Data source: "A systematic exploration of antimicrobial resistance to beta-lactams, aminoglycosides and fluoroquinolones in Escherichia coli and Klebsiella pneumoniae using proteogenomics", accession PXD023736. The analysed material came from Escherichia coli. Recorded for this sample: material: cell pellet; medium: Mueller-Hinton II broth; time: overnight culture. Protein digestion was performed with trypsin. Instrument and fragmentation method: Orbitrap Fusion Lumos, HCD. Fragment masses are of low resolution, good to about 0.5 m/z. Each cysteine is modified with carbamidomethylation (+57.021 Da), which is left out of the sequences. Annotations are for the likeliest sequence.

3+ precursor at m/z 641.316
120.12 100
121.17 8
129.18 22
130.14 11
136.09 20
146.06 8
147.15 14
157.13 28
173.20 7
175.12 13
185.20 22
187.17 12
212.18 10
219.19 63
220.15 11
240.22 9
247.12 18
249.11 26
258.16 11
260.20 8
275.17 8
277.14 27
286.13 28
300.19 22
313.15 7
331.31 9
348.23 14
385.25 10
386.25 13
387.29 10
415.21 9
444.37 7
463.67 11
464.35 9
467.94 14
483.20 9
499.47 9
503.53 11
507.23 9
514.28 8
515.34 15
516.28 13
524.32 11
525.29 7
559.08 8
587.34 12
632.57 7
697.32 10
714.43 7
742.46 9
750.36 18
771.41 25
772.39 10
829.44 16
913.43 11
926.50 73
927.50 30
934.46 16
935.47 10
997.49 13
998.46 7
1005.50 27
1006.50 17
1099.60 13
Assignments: none
Matches: no reliable match